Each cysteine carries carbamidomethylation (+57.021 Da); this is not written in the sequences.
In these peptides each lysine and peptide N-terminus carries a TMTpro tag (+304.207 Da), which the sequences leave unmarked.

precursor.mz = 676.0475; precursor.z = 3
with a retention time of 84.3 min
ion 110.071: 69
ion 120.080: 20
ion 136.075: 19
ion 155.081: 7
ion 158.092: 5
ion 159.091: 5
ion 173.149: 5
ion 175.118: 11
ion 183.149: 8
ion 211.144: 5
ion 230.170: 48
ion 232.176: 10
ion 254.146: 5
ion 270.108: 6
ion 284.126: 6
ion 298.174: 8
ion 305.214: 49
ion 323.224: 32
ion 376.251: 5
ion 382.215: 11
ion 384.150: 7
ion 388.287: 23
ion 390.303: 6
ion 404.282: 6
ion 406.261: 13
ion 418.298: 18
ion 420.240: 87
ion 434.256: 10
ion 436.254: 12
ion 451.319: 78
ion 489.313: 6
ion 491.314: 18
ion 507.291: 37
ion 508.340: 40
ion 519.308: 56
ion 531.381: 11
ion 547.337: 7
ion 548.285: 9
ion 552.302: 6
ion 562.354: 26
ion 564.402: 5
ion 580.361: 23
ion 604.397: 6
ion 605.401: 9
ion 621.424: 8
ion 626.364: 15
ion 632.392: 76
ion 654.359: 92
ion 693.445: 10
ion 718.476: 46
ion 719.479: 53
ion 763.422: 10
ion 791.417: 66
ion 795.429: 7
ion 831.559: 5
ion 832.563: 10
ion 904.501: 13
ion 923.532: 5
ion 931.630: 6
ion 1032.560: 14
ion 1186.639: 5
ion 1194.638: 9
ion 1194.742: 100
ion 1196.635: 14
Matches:
* MAFHLQATEIEK (near certain)
Modifications: only the fixed ones; Elemental formula: C79[13C]14H150N18[15N]4O25S; Calculated monoisotopic mass: 2025.1214 Da; Precursor error: -0.4 ppm; Share of listed intensity explained: 39%; Bonds covered: 10 of 11; Source protein: Protein RRP5 homolog (Pdcd11, Q6NS46); Protein positions: 1617-1628; Order not shown by the fragments: T8-E9
Peak identities: imm H (110.07), imm F (120.08), cleaved tag (305.21), b1 (436.25), y1 (451.32), b2 (507.29), b7^2 (552.30), y2-18 (562.35), y2 (580.36), a3 (626.36), b3 (654.36), y3 (693.45), a4 (763.42), b4 (791.42), b5 (904.50), y5 (923.53), b6 (1032.56), b8-18 (1186.64)

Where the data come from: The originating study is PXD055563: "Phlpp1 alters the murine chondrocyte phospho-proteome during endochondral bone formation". organism=Mus musculus. Proteins were cut into peptides with trypsin. MS instrument: Orbitrap Fusion Lumos.